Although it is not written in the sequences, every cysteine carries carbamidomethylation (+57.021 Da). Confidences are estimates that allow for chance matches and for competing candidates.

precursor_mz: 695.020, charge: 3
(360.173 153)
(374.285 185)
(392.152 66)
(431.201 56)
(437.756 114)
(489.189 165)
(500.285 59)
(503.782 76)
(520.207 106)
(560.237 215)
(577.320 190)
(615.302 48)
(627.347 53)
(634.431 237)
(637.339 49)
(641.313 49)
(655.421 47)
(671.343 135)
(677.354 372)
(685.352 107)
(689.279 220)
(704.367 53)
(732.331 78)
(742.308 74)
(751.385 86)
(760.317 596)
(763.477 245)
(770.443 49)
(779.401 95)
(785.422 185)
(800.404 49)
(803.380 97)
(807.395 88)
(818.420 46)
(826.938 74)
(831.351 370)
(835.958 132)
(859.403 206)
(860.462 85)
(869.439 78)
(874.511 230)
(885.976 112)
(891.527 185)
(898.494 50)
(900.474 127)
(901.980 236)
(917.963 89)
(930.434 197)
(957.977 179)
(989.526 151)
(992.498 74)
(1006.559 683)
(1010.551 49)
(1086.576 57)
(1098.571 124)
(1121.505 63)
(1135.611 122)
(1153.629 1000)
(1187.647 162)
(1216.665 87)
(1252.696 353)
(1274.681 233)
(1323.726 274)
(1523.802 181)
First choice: APDFEAEAVFDQEFIKVK [0.98]
Monoisotopic mass: 2082.0310 Da
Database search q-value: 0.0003
Stretches of unproven order: A6-E7, F14-K18
Fragment annotation:
(360.173 153) "unknown"
(374.285 185) "unknown"
(392.152 66) "unknown"
(431.201 56) "b(4)"
(437.756 114) "y(7)-NH3²⁺"
(489.189 165) "unknown"
(500.285 59) "unknown"
(503.782 76) "y(8)²⁺"
(520.207 106) "internal-FDQE"
(560.237 215) "b(5)"
(577.320 190) "y(9)²⁺"
(615.302 48) "unknown"
(627.347 53) "unknown"
(634.431 237) "y(5)"
(637.339 49) "unknown"
(641.313 49) "unknown"
(655.421 47) "unknown"
(671.343 135) "y(17)³⁺"
(677.354 372) "unknown"
(685.352 107) "unknown"
(689.279 220) "internal-PDFEAE"
(704.367 53) "unknown"
(732.331 78) "unknown"
(742.308 74) "b(7)-H2O"
(751.385 86) "unknown"
(760.317 596) "b(7)"
(763.477 245) "y(6)"
(770.443 49) "unknown"
(779.401 95) "unknown"
(785.422 185) "unknown"
(800.404 49) "unknown"
(803.380 97) "unknown"
(807.395 88) "unknown"
(818.420 46) "y(14)-NH3²⁺"
(826.938 74) "y(14)²⁺"
(831.351 370) "b(8)"
(835.958 132) "unknown"
(859.403 206) "unknown"
(860.462 85) "unknown"
(869.439 78) "unknown"
(874.511 230) "y(7)-NH3"
(885.976 112) "unknown"
(891.527 185) "y(7)"
(898.494 50) "unknown"
(900.474 127) "y(15)²⁺"
(901.980 236) "unknown"
(917.963 89) "unknown"
(930.434 197) "b(9)"
(957.977 179) "y(16)²⁺"
(989.526 151) "y(8)-NH3"
(992.498 74) "unknown"
(1006.559 683) "y(8)"
(1010.551 49) "unknown"
(1086.576 57) "unknown"
(1098.571 124) "unknown"
(1121.505 63) "unknown"
(1135.611 122) "y(9)-H2O"
(1153.629 1000) "y(9)"
(1187.647 162) "unknown"
(1216.665 87) "unknown"
(1252.696 353) "y(10)"
(1274.681 233) "unknown"
(1323.726 274) "y(11)"
(1523.802 181) "y(13)"

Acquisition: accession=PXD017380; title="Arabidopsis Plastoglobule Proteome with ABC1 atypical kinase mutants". Sample source (organism): Arabidopsis thaliana. Experimental condition: strain: Col-0; time: 2.5 weeks growth; medium: soil, 16 hour photoperiod. Protein cleavage by trypsin. The mass spectrometer was Q Exactive.